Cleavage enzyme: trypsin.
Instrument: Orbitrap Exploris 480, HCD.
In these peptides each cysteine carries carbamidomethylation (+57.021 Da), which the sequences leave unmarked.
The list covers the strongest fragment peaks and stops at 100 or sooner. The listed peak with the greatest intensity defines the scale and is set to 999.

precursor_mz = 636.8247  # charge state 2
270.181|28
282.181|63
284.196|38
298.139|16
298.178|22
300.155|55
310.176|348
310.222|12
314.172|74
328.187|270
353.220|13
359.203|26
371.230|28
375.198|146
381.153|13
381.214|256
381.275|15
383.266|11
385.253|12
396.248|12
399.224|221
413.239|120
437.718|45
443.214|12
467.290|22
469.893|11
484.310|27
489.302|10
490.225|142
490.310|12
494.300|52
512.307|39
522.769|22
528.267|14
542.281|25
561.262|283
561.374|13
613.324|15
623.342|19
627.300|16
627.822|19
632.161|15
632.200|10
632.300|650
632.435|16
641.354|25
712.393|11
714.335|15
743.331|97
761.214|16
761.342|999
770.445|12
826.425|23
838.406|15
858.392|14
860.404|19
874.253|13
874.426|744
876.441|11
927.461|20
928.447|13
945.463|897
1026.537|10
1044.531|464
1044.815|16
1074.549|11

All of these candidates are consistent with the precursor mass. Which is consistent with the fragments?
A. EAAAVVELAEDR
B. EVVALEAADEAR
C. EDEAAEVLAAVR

EVVALEAADEAR, choice B. Totals of matched b and y ions: 1 for A, 15 for B and 0 for C.

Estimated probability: 99%
Annotated peaks: 270.18 internal VVA; 284.20 internal VAL; 310.18 b3-H2O; 314.17 internal ALE; 328.19 b3; 371.23 a4; 375.20 y3; 381.21 b4-H2O; 383.27 internal VVAL; 399.22 b4; 413.24 internal VALE; 437.72 y8 2+; 484.31 a5; 490.23 y4; 494.30 b5-H2O; 512.31 b5; 522.77 y10 2+; 561.26 y5; 623.34 b6-H2O; 627.82 p-H2O 2+; 632.30 y6; 641.35 b6; 712.39 b7; 743.33 y7-H2O; 761.34 y7; 874.43 y8; 927.46 y9-H2O; 945.46 y9; 1044.53 y10